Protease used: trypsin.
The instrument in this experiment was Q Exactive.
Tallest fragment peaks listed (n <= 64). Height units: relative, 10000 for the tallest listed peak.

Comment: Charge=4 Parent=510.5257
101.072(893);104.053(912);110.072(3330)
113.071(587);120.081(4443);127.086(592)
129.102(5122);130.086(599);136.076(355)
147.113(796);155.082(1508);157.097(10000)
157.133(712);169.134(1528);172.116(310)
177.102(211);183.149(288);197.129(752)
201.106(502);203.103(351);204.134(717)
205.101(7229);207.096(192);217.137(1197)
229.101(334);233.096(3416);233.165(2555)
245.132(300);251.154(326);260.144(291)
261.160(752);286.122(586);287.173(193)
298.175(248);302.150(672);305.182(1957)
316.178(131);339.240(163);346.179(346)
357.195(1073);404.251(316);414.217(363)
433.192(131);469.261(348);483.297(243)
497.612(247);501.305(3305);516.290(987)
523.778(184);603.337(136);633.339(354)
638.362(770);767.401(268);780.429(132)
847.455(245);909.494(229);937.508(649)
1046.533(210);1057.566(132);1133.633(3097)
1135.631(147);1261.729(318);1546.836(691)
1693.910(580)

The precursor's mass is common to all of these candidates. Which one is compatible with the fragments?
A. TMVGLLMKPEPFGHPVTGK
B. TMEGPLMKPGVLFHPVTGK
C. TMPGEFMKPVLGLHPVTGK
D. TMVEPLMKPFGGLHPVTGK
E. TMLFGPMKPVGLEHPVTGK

Choose E, TMLFGPMKPVGLEHPVTGK. Counting the matched b and y ions gives 8 for A, 8 for B, 8 for C, 8 for D and 18 for E.

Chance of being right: 99%
Peak annotations: 147.113 [y(1)]; 204.134 [y(2)]; 305.182 [y(3)]; 404.251 [y(4)]; 501.305 [y(5)]; 251.154 [y(5)²⁺]; 638.362 [y(6)]; 767.401 [y(7)]; 937.508 [y(9)]; 469.261 [y(9)²⁺]; 1133.633 [y(11)]; 1261.729 [y(12)]; 1546.836 [y(15)]; 516.290 [y(15)³⁺]; 1693.910 [y(16)]; 847.455 [y(16)²⁺]; 233.096 [b(2)]; 346.179 [b(3)]; 129.102 [y(1)-H2O]; 130.086 [y(1)-NH3]; 287.173 [y(3)-H2O]; 483.297 [y(5)-H2O]; 205.101 [a(2)]; 127.086 [GP-CO internal]; 155.082 [GP internal]; 157.097 [VG internal]; 169.134 [PV-CO internal]; 197.129 [PV internal]; 201.106 [PM-CO internal]; 217.137 [ML-CO internal]; 229.101 [PM internal]; 233.165 [LF-CO internal]; 245.132 [ML internal]; 260.144 [MK internal]; 261.160 [LF internal]; 286.122 [GPM internal]; 298.175 [PVT internal]; 302.150 [FGP internal]; 357.195 [PMK internal]; 414.217 [GPMK internal]; 433.192 [FGPM internal]; 633.339 [PVGLEH internal]; 104.053 [imm(M)]; 110.072 [imm(H)]; 120.081 [imm(F)]